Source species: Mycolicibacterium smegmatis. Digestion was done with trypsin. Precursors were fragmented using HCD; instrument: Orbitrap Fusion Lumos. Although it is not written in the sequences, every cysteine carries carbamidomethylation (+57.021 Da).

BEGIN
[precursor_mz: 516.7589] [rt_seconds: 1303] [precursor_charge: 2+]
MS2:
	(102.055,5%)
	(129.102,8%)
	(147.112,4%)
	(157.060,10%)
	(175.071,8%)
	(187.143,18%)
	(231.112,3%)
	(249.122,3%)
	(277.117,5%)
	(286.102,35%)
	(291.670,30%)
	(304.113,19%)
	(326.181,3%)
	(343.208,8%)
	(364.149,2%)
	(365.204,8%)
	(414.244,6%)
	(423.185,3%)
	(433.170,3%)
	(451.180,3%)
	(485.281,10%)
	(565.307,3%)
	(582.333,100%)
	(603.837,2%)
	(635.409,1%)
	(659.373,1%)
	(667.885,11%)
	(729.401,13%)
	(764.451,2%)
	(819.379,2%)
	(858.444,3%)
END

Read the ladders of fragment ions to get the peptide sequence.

The precursor at m/z 516.7589, charge 2+, has a neutral mass of 1031.503 Da.

y series read C-terminus first; origin at water plus a proton (19.018):
y? 343.208: +324.190 = a gap of unknown composition
y? 414.244: +71.036 = A
y? 485.281: +71.037 = A
y? 582.333: +97.052 = P
y? 729.401: +147.068 = F
y? 858.444: +129.043 = E
Gap between the last y ion and the whole peptide (MH+): 174.07 = perhaps S + S

b ions: N-terminus first, starting mass one proton (1.007):
b2 175.071: +174.064 = perhaps S + S
b3 304.113: +129.042 = E
b4 451.180: +147.067 = F

The steps fix [174.064 Da]EFPAA[324.190 Da], where a mass stands for residues that they leave open.

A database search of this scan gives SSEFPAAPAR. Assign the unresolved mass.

Gap 174.064 -> SS (174.064)
Gap 324.190 -> PAR (324.191)
Total: 1031.504 Da calculated, 1031.503 Da from the precursor.

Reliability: 0.99
Annotated peaks: 582.33: y6, 286.10: b3-H2O, 291.67: y6++, 304.11: b3, 729.40: y7, 485.28: y5, 157.06: b2-H2O, 175.07: b2, 343.21: y3, 365.20: y7++, 414.24: y4, 102.06: immonium E, 277.12: internal EF, 433.17: b4-H2O, 249.12: internal EF-CO, 423.19: a4, 326.18: y3-NH3, 451.18: b4, 858.44: y8, 565.31: y6-NH3, 364.15: internal SEF